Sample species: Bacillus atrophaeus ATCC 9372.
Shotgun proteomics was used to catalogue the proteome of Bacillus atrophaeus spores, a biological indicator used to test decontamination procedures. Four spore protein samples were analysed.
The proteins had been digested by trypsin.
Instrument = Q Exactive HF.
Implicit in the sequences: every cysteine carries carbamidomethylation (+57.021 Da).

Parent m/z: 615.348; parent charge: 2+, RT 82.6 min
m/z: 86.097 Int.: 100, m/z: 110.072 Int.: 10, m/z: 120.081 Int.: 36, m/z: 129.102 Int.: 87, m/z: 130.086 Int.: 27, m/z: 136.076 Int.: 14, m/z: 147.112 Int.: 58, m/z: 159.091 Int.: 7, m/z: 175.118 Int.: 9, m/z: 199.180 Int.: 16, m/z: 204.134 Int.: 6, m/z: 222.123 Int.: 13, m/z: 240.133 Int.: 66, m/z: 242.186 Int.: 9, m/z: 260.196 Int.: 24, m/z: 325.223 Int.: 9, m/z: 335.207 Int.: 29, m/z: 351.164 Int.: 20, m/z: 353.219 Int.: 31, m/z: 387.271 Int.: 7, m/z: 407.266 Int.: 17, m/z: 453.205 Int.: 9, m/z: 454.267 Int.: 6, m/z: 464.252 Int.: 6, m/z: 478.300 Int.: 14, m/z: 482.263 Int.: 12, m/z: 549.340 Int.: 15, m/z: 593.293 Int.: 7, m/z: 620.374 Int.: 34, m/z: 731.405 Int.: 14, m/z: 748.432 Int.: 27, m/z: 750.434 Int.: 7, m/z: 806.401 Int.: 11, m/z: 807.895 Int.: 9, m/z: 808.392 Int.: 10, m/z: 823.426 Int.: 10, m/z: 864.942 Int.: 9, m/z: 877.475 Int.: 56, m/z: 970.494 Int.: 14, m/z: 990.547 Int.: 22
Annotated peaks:
- 147.112: y1 +K
- 260.196: y2 +I
- 407.266: y3 +F
- 478.300: y4 +A
- 549.340: y5 +A
- 620.374: y6 +A
- 748.432: y7 +Q
- 877.475: y8 +E
- 990.547: y9 +I
- 240.133: b2 +(-17.03)-QK
- 353.219: b3 +I
- 482.263: b4 +E
- 823.426: b8
- 970.494: b9 +F
- 129.102: y1-H2O
- 130.086: y1-NH3
- 242.186: y2-H2O
- 731.405: y7-NH3
- 222.123: b2-H2O
- 335.207: b3-H2O
- 464.252: b4-H2O
- 593.293: b5-NH3
- 806.401: b8-NH3
- 325.223: a3
- 454.267: a4
- 86.097: immonium L/I
- 120.081: immonium F
Candidate peptides:
  (-17.03)-QKIEQAAAFIK 0.99
Modifications: cyclisation to pyroglutamate on the N-terminus
Calculated mass: 1228.6816 Da
Intensity explained: 85%
Bonds covered: 9 of 10
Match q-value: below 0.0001
Precursor neutral mass: 1228.681 Da
Residues whose order the peaks leave open: Q1-K2